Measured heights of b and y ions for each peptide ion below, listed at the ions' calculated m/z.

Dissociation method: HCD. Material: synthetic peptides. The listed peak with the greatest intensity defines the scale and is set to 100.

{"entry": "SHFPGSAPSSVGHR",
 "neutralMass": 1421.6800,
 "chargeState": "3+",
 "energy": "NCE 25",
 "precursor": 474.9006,
 "ms2": [[175.12, 7, "y1"], [225.10, 43, "b2"], [234.64, 3, "y4^2"], [278.15, 5, "y5^2"], [307.14, 3, "b6^2"], [312.18, 4, "y2"], [342.66, 7, "b7^2"], [369.20, 29, "y3"], [370.20, 100, "y7^2"], [372.17, 48, "b3"], [391.19, 5, "b8^2"], [405.71, 5, "y8^2"], [434.70, 2, "b9^2"], [449.23, 2, "y9^2"], [468.27, 14, "y4"], [526.27, 41, "y11^2"], [555.30, 22, "y5"], [599.80, 35, "y12^2"], [613.27, 13, "b6"], [642.33, 34, "y6"], [684.31, 44, "b7"], [739.38, 50, "y7"], [868.39, 1, "b9"], [897.45, 2, "y9"], [954.48, 4, "y10"], [955.43, 2, "b10"]]}

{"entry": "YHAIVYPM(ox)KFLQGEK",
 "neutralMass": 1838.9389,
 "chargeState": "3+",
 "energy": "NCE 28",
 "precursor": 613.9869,
 "ms2": [[147.11, 11, "y1"], [276.16, 1, "y2"], [301.13, 97, "b2"], [333.18, 8, "y3"], [372.17, 26, "b3"], [374.19, 2, "b6^2"], [422.72, 2, "b7^2"], [425.25, 4, "y7^2"], [461.24, 4, "y4"], [485.25, 10, "b4"], [498.76, 1, "y8^2"], [547.29, 57, "y9^2"], [574.32, 11, "y5"], [584.32, 28, "b5"], [628.82, 24, "y10^2"], [633.82, 1, "b10^2"], [678.36, 11, "y11^2"], [690.36, 1, "b11^2"], [721.39, 24, "y6"], [734.90, 19, "y12^2"], [747.38, 26, "b6"], [754.39, 1, "b12^2"], [770.42, 100, "y13^2"], [838.95, 3, "y14^2"], [849.48, 14, "y7"], [991.47, 3, "b8"], [996.52, 4, "y8"], [1093.57, 21, "y9"], [1256.63, 4, "y10"], [1355.70, 1, "y11"]]}

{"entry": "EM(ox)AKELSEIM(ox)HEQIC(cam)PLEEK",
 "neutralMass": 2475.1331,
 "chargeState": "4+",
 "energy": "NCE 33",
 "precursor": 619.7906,
 "ms2": [[147.11, 13, "y1"], [276.16, 14, "y2"], [277.09, 4, "b2"], [308.17, 14, "y5^2"], [348.12, 1, "b3"], [388.19, 7, "y6^2"], [405.20, 13, "y3"], [518.28, 10, "y4"], [524.26, 1, "b9^2"], [605.26, 2, "b5"], [615.33, 100, "y5"], [621.28, 2, "b15^3"], [641.81, 7, "y10^2"], [666.30, 2, "b11^2"], [715.33, 6, "y11^2"], [718.34, 4, "b6"], [730.82, 11, "b12^2"], [734.03, 1, "y18^3"], [771.87, 9, "y12^2"], [775.37, 22, "y6"], [777.35, 6, "b19^3"], [794.85, 18, "b13^2"], [805.38, 5, "b7"], [836.39, 5, "y13^2"], [851.39, 9, "b14^2"], [879.91, 7, "y14^2"], [888.45, 7, "y7"], [936.45, 2, "y15^2"], [1016.51, 5, "y8"], [1145.55, 5, "y9"]]}

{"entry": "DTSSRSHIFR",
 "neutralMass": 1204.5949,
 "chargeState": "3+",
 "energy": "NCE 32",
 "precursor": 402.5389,
 "ms2": [[175.12, 22, "y1"], [217.08, 4, "b2"], [218.14, 1, "y3^2"], [286.67, 3, "y4^2"], [322.19, 20, "y2"], [330.18, 2, "y5^2"], [386.17, 1, "b7^2"], [408.24, 3, "y6^2"], [435.27, 20, "y3"], [451.75, 23, "y7^2"], [495.27, 100, "y8^2"], [545.79, 14, "y9^2"], [547.25, 1, "b5"], [572.33, 6, "y4"], [634.28, 1, "b6"], [659.36, 9, "y5"], [771.34, 1, "b7"]]}

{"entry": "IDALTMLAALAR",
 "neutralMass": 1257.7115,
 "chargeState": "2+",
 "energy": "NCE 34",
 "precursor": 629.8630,
 "ms2": [[175.12, 75, "y1"], [229.12, 94, "b2"], [246.16, 10, "y2"], [300.16, 99, "b3"], [359.24, 11, "y3"], [413.24, 6, "b4"], [430.28, 23, "y4"], [501.31, 49, "y5"], [614.40, 50, "y6"], [745.44, 55, "y7"], [846.49, 100, "y8"], [959.57, 23, "y9"], [1030.61, 27, "y10"], [1084.61, 3, "b11"], [1145.63, 19, "y11"]]}

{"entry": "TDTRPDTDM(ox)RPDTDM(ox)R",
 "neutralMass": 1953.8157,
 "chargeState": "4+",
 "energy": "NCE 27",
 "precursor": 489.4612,
 "ms2": [[175.12, 2, "y1"], [217.08, 17, "b2"], [237.62, 2, "b4^2"], [322.15, 15, "y2"], [451.70, 3, "b8^2"], [453.71, 2, "y7^2"], [474.23, 5, "b4"], [527.23, 23, "y8^2"], [546.57, 3, "y13^3"], [571.28, 5, "b5"], [580.25, 100, "y14^3"], [584.74, 4, "y9^2"], [603.26, 4, "b10^2"], [618.60, 70, "y15^3"], [635.26, 6, "y10^2"], [686.31, 8, "b6"], [709.30, 10, "b12^2"], [741.30, 3, "y12^2"]]}

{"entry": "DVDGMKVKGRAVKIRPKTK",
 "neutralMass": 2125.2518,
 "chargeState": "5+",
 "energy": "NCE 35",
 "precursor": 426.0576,
 "ms2": [[126.09, 4, "y3^3"], [147.11, 74, "y1"], [215.10, 69, "b2"], [237.16, 2, "y4^2"], [248.16, 19, "y2"], [330.13, 3, "b3"], [371.75, 2, "y6^2"], [399.60, 2, "y10^3"], [418.61, 15, "y11^3"], [461.31, 43, "y12^3"], [473.31, 15, "y4"], [494.33, 100, "y13^3"], [520.85, 5, "y9^2"], [537.03, 97, "y14^3"], [580.71, 24, "y15^3"], [599.72, 21, "y16^3"], [627.41, 25, "y11^2"], [638.06, 12, "y17^3"], [691.46, 23, "y12^2"], [740.99, 38, "y13^2"], [742.49, 6, "y6"], [805.04, 5, "y14^2"]]}

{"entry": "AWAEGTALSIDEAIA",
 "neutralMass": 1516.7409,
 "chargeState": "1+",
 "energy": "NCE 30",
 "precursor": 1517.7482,
 "ms2": [[258.12, 80, "b2"], [329.16, 67, "b3"], [458.20, 52, "b4"], [616.27, 78, "b6"], [687.31, 100, "b7"], [800.39, 84, "b8"]]}

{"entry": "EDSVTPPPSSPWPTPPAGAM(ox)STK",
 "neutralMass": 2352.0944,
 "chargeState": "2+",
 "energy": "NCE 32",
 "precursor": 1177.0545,
 "ms2": [[332.11, 3, "b3"], [335.19, 3, "y3"], [482.23, 2, "y4"], [610.29, 4, "y6"], [629.28, 2, "b6"], [778.38, 3, "y8"], [814.39, 3, "y16^2"], [862.92, 31, "y17^2"], [875.43, 27, "y9"], [911.45, 100, "y18^2"], [961.97, 5, "y19^2"], [997.45, 2, "b10"], [1073.53, 16, "y11"], [1356.66, 13, "y13"], [1627.78, 5, "y16"], [1724.83, 6, "y17"], [1821.88, 9, "y18"]]}

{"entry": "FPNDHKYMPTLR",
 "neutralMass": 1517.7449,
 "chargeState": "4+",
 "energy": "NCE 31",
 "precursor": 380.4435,
 "ms2": [[175.12, 37, "y1"], [243.66, 18, "y4^2"], [245.13, 3, "b2"], [288.20, 42, "y2"], [306.13, 1, "b5^2"], [359.17, 1, "b3"], [370.18, 3, "b6^2"], [389.25, 44, "y3"], [451.71, 5, "b7^2"], [457.90, 4, "y11^3"], [474.20, 3, "b4"], [486.30, 100, "y4"], [517.23, 2, "b8^2"], [523.28, 8, "y8^2"], [580.80, 1, "y9^2"], [611.26, 1, "b5"], [617.34, 12, "y5"], [637.82, 5, "y10^2"], [739.35, 2, "b6"], [780.41, 16, "y6"], [908.50, 3, "y7"]]}

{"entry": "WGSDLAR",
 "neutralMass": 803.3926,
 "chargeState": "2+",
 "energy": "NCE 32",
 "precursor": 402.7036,
 "ms2": [[175.12, 25, "y1"], [244.11, 2, "b2"], [246.16, 11, "y2"], [359.24, 46, "y3"], [474.27, 17, "y4"], [561.30, 29, "y5"], [618.32, 100, "y6"]]}

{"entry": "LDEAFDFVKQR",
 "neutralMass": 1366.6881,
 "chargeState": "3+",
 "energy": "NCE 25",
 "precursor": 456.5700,
 "ms2": [[175.12, 2, "y1"], [216.14, 1, "y3^2"], [229.12, 20, "b2"], [265.67, 1, "y4^2"], [303.18, 3, "y2"], [339.21, 5, "y5^2"], [358.16, 3, "b3"], [396.72, 4, "y6^2"], [429.20, 1, "b4"], [431.27, 7, "y3"], [470.26, 20, "y7^2"], [505.77, 28, "y8^2"], [530.34, 6, "y4"], [570.30, 64, "y9^2"], [627.81, 100, "y10^2"], [677.41, 7, "y5"], [691.29, 1, "b6"], [792.44, 9, "y6"], [939.50, 5, "y7"], [1010.54, 2, "y8"]]}

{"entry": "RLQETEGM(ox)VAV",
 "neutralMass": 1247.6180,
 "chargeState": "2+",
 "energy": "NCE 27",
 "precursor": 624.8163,
 "ms2": [[118.09, 6, "y1"], [189.12, 24, "y2"], [288.19, 4, "y3"], [379.20, 1, "b6^2"], [398.25, 5, "b3"], [407.71, 20, "b7^2"], [435.23, 4, "y4"], [481.22, 55, "b8^2"], [527.29, 6, "b4"], [530.76, 12, "b9^2"], [566.28, 6, "b10^2"], [628.34, 6, "b5"], [757.38, 10, "b6"], [814.41, 37, "b7"], [961.44, 100, "b8"], [1060.51, 40, "b9"], [1131.55, 8, "b10"]]}